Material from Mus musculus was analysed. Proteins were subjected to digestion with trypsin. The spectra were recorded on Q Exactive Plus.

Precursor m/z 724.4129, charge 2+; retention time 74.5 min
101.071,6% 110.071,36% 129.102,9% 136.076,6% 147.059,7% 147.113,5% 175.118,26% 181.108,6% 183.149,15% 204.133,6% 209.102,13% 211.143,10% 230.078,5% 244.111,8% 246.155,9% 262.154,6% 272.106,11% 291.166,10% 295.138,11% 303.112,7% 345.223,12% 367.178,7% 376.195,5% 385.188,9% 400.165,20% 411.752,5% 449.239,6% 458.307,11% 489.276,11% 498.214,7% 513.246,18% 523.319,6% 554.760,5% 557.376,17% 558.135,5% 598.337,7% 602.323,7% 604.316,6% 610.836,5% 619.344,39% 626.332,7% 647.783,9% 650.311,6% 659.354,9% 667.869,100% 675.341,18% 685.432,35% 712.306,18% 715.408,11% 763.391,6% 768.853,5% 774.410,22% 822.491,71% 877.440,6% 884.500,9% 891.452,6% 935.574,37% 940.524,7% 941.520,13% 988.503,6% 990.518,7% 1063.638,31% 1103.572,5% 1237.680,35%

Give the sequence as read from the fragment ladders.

At charge 2+, a precursor m/z of 724.4129 gives a neutral mass of 1446.811 Da.

From the C-terminus, the y series, with water plus one proton (19.018) as its origin:
y1 175.118: +156.100 = R
y2 246.155: +71.037 = A
y3 345.223: +99.068 = V
y4 458.307: +113.084 = L/I
y5 557.376: +99.069 = V
y6 685.432: +128.056 = Q
y7 822.491: +137.059 = H
y8 935.574: +113.083 = L/I
y9 1063.638: +128.064 = Q
y(n) 1237.680: +174.042 = a gap that this step does not resolve
MH+ minus the last y ion: 210.14 = a gap that fits L/I + P (order open)

The b-ion series, read from the N-terminus, with a start of 1.007 (one proton):
b2 211.143: +210.136 = a gap that fits L/I + P (order open)
b(n) 385.188: +174.045 = perhaps S + S
b(n) 513.246: +128.058 = Q
b(n) 626.332: +113.086 = L/I
b(n) 763.391: +137.059 = H
b(n) 891.452: +128.061 = Q
b(n) 990.518: +99.066 = V

Sequence with mass gaps: [gap 210.136][gap 174.045]QLHQVLVAR. Mass does not tell L from I, so L stands for either.

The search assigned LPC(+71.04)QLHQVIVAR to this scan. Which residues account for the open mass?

The gap of 210.136 is LP, calculated 210.137.
The gap of 174.045 is C(+71.04), calculated 174.046.
Total: 1446.813 Da calculated, 1446.811 Da from the precursor.

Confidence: 90%
Interpreted peaks:
  101.07 immonium Q
  110.07 immonium H
  175.12 y(1)
  183.15 a(2)
  211.14 b(2)
  244.11 PC(+71.04)-CO internal
  246.16 y(2)
  272.11 PC(+71.04) internal
  303.11 C(+71.04)Q internal
  345.22 y(3)
  367.18 b(3)-H2O
  385.19 b(3)
  400.17 PC(+71.04)Q internal
  411.75 y(7)^2+
  458.31 y(4)
  513.25 b(4)
  557.38 y(5)
  598.34 a(5)
  610.84 y(10)-NH3^2+
  619.34 y(10)^2+
  626.33 b(5)
  659.35 y(11)-NH3^2+
  667.87 y(11)^2+
  685.43 y(6)
  715.41 precursor-H2O^2+
  763.39 b(6)
  822.49 y(7)
  891.45 b(7)
  935.57 y(8)
  990.52 b(8)
  1063.64 y(9)
  1237.68 y(10)